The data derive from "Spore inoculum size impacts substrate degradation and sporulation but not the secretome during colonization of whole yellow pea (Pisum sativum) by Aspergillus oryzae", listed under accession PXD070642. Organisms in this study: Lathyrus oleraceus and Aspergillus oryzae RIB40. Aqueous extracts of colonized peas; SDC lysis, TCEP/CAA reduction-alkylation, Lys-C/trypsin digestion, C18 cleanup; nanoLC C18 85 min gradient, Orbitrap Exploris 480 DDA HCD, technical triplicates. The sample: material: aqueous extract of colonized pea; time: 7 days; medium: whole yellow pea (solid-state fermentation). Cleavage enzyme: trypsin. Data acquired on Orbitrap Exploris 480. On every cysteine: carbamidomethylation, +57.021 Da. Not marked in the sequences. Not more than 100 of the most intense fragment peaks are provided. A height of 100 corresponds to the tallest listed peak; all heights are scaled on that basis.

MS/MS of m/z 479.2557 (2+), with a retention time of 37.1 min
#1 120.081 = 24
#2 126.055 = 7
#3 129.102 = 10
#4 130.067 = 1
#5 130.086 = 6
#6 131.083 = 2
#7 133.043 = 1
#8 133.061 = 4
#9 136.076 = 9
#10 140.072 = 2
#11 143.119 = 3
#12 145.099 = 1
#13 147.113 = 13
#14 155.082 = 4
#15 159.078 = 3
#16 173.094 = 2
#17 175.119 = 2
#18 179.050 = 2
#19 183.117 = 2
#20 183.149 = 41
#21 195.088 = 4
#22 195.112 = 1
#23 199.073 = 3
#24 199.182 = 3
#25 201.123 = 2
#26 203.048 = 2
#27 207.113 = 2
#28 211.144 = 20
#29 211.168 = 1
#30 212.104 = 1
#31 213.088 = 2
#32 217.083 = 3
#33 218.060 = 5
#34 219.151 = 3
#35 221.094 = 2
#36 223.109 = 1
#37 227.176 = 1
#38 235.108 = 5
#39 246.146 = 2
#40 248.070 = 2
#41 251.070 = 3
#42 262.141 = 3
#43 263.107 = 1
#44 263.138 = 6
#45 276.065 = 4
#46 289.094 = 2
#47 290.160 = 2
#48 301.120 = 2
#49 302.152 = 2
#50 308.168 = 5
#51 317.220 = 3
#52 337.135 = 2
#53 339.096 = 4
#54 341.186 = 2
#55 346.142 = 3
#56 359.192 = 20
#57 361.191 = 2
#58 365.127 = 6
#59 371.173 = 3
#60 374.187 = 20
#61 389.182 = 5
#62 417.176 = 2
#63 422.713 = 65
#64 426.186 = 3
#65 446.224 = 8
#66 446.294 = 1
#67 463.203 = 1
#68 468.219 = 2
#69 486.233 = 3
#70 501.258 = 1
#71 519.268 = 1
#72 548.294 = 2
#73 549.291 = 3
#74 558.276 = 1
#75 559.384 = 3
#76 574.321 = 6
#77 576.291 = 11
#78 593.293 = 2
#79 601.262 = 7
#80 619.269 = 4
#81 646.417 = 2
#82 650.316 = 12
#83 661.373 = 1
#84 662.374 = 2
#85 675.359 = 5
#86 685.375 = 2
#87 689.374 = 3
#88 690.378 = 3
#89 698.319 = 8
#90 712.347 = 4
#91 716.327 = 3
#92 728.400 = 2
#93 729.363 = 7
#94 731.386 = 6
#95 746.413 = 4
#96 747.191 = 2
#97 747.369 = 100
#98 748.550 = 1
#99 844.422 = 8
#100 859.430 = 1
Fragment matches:
147.11: y1+ +K
262.14: y2+ +D
359.19: y3+ +P
446.22: y4+ +S
593.29: y5+ +F
650.32: y6+ +G
747.37: y7+ +P
374.19: y7++
844.42: y8+ +P
422.71: y8++
211.14: b2+ +LP
129.10: y1-H2O+
130.09: y1-NH3+
341.19: y3-H2O+
729.36: y7-H2O+
183.15: a2+
155.08: internal-PG
195.11: internal-PP
207.11: internal-FS-CO
213.09: internal-PD
235.11: internal-FS
302.15: internal-PGF
389.18: internal-PGFS
486.23: internal-PPGFS
601.26: internal-PGFSPD
120.08: imm F
Match: LPPGFSPDK, 99%
Elemental formula: C45H68N10O13
Monoisotopic mass: 956.4967 Da
Precursor error: +0.1 ppm
Intensity explained: 65%
Backbone bonds with an ion: 8 of 8
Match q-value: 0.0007
Source protein: Dipeptidyl peptidase 4 (dpp4, Q2UH35)
Neutral mass: 956.497 Da
Order not fixed by the main ion series: none
Likely also present: HGIPGGGIATGAEGIK (3+), giving b2+ 195.09, y3+ 317.22, b6+ 519.27, y6+ 574.32, b7+ 576.29, b8+ 689.37